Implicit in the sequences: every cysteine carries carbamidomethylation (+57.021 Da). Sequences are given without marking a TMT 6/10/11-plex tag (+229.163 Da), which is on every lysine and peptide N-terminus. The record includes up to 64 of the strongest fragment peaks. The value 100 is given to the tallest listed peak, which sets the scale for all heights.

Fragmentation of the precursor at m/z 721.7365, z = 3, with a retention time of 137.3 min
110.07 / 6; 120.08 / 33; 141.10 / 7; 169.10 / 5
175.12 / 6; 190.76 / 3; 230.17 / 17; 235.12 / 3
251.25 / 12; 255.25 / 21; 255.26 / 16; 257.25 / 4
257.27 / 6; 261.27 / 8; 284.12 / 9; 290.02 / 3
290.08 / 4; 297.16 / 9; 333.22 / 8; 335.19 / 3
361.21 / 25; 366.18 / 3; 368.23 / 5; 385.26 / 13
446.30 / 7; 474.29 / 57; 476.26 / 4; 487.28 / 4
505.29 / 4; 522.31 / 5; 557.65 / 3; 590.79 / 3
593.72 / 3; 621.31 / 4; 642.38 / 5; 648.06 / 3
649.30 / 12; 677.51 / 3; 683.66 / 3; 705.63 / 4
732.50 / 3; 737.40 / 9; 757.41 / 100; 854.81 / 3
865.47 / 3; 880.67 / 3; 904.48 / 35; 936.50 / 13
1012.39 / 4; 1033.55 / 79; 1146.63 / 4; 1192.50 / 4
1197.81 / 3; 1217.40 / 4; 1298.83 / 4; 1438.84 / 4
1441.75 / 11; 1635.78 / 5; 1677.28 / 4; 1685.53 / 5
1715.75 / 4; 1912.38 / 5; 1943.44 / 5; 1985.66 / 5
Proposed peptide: MIPADFLIPAQSQHPIR 0.99
Mods: only the fixed ones | Calculated monoisotopic mass: 2162.1873 Da | Intensity explained: 72% | Backbone bonds with an ion: 13 of 16 | Species: Cyprinodon variegatus | Observed mass: 2162.188 Da
Identified fragments: {"H immonium": 110.07, "F immonium": 120.08, "PA-28 internal": 141.10, "PA internal": 169.10, "y1": 175.12, "intact tag": 230.17, "HP internal": 235.12, "PAD internal": 284.12, "PAQ internal": 297.16, "a1": 333.22, "b1": 361.21, "y3-17": 368.23, "y3": 385.26, "a2": 446.30, "b2": 474.29, "QHPI internal": 476.26, "y4-17": 505.29, "y4": 522.31, "b4": 642.38, "PAQSQH internal": 649.30, "y6": 737.40, "b5": 757.41, "y7": 865.47, "b6": 904.48, "y8": 936.50, "y9": 1033.55, "y10": 1146.63}

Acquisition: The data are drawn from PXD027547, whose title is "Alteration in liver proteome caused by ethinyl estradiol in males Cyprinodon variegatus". The origin of the sample is Cyprinodon variegatus. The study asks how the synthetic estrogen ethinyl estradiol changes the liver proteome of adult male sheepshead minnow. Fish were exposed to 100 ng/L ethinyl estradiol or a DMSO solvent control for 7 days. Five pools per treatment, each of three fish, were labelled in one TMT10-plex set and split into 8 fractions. Conditions of this sample: run type: fraction series; material: liver; sex: male; TMT mix: 5 ethinyl estradiol 100 ng/L pools and 5 solvent control (DMSO) pools; time: 7 days exposure. The protein sample was treated with trypsin for digestion. Mass spectrometer: LTQ Orbitrap Elite.